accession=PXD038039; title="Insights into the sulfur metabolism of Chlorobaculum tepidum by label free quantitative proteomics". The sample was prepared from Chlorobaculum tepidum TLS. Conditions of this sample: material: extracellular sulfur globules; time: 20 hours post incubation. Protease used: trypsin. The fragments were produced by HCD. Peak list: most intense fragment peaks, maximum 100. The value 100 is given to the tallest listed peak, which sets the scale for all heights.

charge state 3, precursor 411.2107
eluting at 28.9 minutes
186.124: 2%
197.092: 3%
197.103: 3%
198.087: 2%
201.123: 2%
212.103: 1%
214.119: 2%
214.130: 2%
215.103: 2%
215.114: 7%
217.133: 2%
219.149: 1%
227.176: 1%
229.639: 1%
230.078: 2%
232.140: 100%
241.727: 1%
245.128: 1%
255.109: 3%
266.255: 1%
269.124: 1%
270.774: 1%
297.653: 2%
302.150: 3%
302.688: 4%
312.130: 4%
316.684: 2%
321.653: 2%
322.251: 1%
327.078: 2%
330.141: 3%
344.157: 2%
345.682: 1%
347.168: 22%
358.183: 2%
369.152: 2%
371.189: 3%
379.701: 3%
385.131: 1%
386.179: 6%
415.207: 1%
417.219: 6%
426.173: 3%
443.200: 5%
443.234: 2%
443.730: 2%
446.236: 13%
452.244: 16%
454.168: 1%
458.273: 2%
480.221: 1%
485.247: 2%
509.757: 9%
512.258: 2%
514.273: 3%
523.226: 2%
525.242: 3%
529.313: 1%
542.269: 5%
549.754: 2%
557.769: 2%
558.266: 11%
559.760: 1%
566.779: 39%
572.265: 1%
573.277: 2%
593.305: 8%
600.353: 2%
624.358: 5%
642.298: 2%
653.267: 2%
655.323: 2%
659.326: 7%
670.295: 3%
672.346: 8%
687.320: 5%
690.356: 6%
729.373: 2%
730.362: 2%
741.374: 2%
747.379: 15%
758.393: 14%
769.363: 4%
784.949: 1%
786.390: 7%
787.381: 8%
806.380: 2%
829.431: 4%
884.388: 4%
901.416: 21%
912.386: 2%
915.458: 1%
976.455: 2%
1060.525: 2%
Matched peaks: 232.140 [y2], 347.168 [y3], 446.236 [y4], 593.305 [y5], 690.356 [y6], 345.682 [y6^2+], 747.379 [y7], 452.244 [y8^2+], 509.757 [y9^2+], 566.779 [y10^2+], 214.119 [b2], 485.247 [b4], 542.269 [b5], 786.390 [b7], 443.234 [b8^2+], 214.130 [y2-H2O], 215.114 [y2-NH3], 330.141 [y3-NH3], 672.346 [y6-H2O], 729.373 [y7-H2O], 443.730 [y8-NH3^2+], 557.769 [y10-H2O^2+], 558.266 [y10-NH3^2+], 197.092 [b2-NH3], 525.242 [b5-NH3], 769.363 [b7-NH3], 186.124 [a2], 514.273 [a5], 758.393 [a7], 215.103 [internal-VD], 217.133 [internal-PF-CO], 230.078 [internal-ND], 245.128 [internal-PF], 302.150 [internal-GPF], 386.179 [internal-NDR], 443.200 [internal-NDRG]
Call: VNDRGPFVDGR, probability 0.99
PTMs: none
Formula: C52H82N18O17
Precursor error: -0.2 ppm
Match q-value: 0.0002
Source protein: Probable endolytic peptidoglycan transglycosylase RlpA (rlpA-2, Q8KA94)
Position in protein: 130-140
Organism: Chlorobaculum tepidum
Measured neutral mass: 1230.610 Da
Order not fixed by the main ion series: G10-R11